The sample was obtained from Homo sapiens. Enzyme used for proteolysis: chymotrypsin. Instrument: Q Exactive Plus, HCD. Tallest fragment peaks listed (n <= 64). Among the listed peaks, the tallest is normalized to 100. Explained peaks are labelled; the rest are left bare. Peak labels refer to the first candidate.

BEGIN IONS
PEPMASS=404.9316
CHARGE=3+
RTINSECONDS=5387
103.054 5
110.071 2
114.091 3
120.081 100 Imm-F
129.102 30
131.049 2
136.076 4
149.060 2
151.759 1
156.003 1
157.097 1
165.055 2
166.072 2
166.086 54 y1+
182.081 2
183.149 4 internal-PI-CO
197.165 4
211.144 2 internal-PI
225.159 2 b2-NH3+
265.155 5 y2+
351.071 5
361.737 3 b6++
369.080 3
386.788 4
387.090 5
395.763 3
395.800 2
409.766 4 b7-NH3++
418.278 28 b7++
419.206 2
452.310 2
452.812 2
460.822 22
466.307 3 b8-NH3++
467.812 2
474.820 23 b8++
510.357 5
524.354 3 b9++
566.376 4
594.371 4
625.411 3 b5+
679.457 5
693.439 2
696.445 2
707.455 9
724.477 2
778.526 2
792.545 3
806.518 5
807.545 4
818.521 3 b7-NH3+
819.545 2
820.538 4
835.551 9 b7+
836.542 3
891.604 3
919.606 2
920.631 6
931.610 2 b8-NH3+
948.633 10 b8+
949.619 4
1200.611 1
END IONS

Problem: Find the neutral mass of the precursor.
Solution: 1211.773 Da, obtained as 3 × (m/z − 1.00728).

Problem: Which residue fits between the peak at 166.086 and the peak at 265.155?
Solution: Subtraction gives 99.069, which matches the residue mass of valine (V) (99.068).

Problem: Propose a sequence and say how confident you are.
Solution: KLINRPIIVF (almost certain, 99%)

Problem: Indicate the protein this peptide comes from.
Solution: Fascin (FSCN1, Q16658), residues 379 to 388.

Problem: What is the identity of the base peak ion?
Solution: mz=120.081; ion=Imm-F; description=the immonium ion of phenylalanine

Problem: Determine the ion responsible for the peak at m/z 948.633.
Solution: That's b8+ at m/z 948.633, in other words the first 8 residues (KLINRPII), charge 1+.